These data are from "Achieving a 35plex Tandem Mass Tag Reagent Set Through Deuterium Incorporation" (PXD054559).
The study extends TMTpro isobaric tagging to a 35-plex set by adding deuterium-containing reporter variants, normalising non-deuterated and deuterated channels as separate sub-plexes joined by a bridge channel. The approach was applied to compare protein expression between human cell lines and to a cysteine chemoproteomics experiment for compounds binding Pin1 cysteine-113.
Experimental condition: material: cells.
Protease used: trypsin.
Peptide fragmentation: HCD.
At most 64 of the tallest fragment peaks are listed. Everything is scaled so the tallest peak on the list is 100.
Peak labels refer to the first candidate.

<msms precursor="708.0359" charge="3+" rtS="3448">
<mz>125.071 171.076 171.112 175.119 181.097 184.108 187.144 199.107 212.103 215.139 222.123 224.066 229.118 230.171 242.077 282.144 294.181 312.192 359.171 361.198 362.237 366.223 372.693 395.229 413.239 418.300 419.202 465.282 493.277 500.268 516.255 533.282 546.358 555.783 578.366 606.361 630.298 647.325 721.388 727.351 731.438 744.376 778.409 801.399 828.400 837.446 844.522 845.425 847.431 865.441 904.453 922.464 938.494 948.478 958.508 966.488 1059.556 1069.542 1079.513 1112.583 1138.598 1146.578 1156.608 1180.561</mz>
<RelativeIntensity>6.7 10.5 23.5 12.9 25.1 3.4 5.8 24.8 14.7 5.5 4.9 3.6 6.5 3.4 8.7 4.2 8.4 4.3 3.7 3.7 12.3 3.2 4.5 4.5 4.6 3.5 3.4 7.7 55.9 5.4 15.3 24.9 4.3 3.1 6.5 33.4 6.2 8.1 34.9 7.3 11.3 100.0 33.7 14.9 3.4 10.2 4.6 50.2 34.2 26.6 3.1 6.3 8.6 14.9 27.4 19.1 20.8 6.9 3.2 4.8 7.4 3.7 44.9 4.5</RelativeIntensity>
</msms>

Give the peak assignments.
171.112: int TP-CO, 175.119: y1, 181.097: int TP-H2O, 184.108: int PN-CO, 187.144: int TI-CO, 199.107: int TP, 212.103: int PN, 215.139: int TI, 229.118: int ID, 294.181: int PTI-H2O, 312.192: int PTI, 359.171: int PNF, 362.237: b1, 372.693: y6²⁺, 413.239: int TPTI, 419.202: y3-NH3, 465.282: a2, 493.277: b2, 516.255: y4-NH3, 533.282: y4, 578.366: a3, 606.361: b3, 630.298: y5-NH3, 647.325: y5, 721.388: b4, 727.351: y6-NH3, 744.376: y6, 778.409: b5, 828.400: y7-NH3, 837.446: a6, 845.425: y7, 847.431: b6-H2O, 865.441: b6, 938.494: a7, 948.478: b7-H2O, 958.508: y8, 966.488: b7, 1059.556: y9, 1138.598: y10-H2O, 1146.578: b9-H2O, 1156.608: y10

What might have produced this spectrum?
[TMTpro]-GMIDGSTPTITPNPNFR
Assignment confidence: confident, 99%

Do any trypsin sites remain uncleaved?
No missed cleavages.